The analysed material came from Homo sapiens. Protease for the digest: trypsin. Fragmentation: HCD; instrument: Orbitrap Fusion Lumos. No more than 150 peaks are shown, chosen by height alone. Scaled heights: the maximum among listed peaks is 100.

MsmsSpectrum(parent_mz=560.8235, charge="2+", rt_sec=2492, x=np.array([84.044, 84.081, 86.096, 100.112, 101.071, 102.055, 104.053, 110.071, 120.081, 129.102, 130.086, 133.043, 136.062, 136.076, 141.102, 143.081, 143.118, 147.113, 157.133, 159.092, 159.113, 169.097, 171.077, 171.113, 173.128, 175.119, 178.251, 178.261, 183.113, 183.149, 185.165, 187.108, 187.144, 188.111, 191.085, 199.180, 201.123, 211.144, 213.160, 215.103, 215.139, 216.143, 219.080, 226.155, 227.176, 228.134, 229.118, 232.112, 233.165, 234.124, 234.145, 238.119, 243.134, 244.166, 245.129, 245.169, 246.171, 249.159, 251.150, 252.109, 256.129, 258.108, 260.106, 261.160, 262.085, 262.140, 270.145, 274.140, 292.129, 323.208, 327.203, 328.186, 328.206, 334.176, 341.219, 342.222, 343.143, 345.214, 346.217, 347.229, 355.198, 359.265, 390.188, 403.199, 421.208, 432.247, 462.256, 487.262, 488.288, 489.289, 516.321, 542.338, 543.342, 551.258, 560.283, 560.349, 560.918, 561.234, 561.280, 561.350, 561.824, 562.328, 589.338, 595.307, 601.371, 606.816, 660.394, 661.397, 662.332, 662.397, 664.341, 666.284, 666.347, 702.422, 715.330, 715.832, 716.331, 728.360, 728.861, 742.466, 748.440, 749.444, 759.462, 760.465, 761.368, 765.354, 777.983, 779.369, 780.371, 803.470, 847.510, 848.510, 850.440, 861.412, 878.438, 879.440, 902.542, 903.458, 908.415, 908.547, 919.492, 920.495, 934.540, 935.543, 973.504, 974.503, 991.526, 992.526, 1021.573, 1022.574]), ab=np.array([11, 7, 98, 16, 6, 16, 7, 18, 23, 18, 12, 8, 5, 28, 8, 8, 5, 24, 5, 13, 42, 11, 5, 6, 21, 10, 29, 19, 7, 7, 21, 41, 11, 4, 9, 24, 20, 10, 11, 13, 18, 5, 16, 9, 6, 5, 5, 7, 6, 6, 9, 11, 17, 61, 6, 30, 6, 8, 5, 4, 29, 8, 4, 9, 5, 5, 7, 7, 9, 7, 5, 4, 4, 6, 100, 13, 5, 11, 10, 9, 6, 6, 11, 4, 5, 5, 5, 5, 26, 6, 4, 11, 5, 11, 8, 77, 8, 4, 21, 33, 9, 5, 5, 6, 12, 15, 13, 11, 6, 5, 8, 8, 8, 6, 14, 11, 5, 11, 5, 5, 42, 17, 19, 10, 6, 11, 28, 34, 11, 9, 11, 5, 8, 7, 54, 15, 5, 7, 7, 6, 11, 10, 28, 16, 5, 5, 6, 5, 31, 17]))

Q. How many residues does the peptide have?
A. 10 residues in total.

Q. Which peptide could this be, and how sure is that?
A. VSSVFIFPPK [0.99]

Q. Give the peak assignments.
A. 84.081 Imm-K-NH3, 86.096 Imm-L/I, 120.081 Imm-F, 129.102 y1-H2O+, 130.086 y1-NH3+, 147.113 y1+, 159.113 a2+, 169.097 b2-H2O+, 187.108 b2+, 188.111 b2+ iso1, 226.155 y2-H2O+, 244.166 y2+, 256.129 b3-H2O+, 274.140 b3+, 323.208 y3-H2O+, 334.176 internal-SVF, 341.219 y3+, 342.222 y3+ iso1, 355.198 b4-H2O+, 421.208 internal-SSVF, 488.288 y4+, 489.289 y4+ iso1, 601.371 y5+, 748.440 y6+, 749.444 y6+ iso1, 847.510 y7+, 848.510 y7+ iso1, 934.540 y8+, 935.543 y8+ iso1, 1021.573 y9+, 1022.574 y9+ iso1

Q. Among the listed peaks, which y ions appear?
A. y1, y2, y3, y4, y5, y6, y7, y8 and y9.

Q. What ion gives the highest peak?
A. The ion y3+ accounts for m/z 341.219: the last 3 residues (PPK), charge 1+.

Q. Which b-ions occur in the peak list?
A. b2 and b3.